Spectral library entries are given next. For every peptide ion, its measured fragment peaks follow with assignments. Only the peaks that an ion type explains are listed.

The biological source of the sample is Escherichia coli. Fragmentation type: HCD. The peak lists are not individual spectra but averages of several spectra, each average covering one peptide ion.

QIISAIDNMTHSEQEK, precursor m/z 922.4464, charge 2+
129.102 (15.7) y(1)-H2O
130.086 (9.0) y(1)-NH3
147.112 (17.2) y(1)
159.077 (4.1) int. SA
183.112 (11.6) int. IS-H2O
201.123 (7.3) int. IS
214.155 (100.0) a(2)
224.140 (27.8) b(2)-H2O
242.150 (61.3) b(2)
258.144 (10.8) y(2)-H2O
276.155 (7.8) y(2)
337.224 (13.6) b(3)-H2O
338.209 (17.8) b(3)-NH3
355.235 (16.7) b(3)
387.189 (10.7) y(3)-NH3
620.291 (26.3) y(5)
757.350 (22.8) y(6)
858.404 (23.0) y(7)
913.442 (16.6) parent-H2O++
913.948 (25.2) parent-NH3++
1103.481 (20.4) y(9)
1218.511 (41.4) y(10)
1331.601 (23.0) y(11)
1489.667 (34.4) y(13)
1602.740 (20.3) y(14)
Match probability: 99%

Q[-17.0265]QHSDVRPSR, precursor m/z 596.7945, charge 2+
110.071 (100.0) imm H
112.087 (15.3) imm R-NH3
175.119 (55.2) y(1)
307.690 (48.1) y(5)++
340.125 (9.7) int. HSD
342.177 (15.4) y(3)-NH3
349.160 (21.1) a(3)
359.204 (45.9) y(3)
377.157 (39.6) b(3)
464.187 (14.5) b(4)
468.736 (15.2) y(8)-NH3++
477.250 (11.9) y(8)++
498.280 (10.3) y(4)-NH3
561.204 (11.2) b(5)-H2O
587.790 (16.8) parent-H2O++
588.284 (32.6) parent-NH3++
614.374 (30.0) y(5)
712.374 (14.6) y(6)-NH3
799.406 (33.6) y(7)-NH3
Match probability: 99%

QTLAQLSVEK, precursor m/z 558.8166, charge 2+
84.045 (21.0) imm E-H2O
84.081 (19.5) imm K-NH3
86.097 (100.0) imm L/I
101.071 (25.7) a(1)
129.102 (26.1) y(1)-H2O
130.086 (15.4) y(1)-NH3
147.113 (34.3) y(1)
200.103 (11.5) int. AQ
202.118 (11.7) a(2)
212.103 (17.8) b(2)-H2O
230.113 (13.8) b(2)
258.145 (20.0) y(2)-H2O
276.155 (19.9) y(2)
325.186 (7.6) b(3)-H2O
326.170 (11.9) b(3)-NH3
375.223 (8.3) y(3)
397.206 (10.3) b(4)-NH3
462.255 (22.9) y(4)
549.812 (9.5) parent-H2O++
575.339 (21.6) y(5)
686.372 (10.7) y(6)-NH3
703.397 (15.5) y(6)
774.440 (24.6) y(7)
887.519 (12.9) y(8)
Match probability: 99%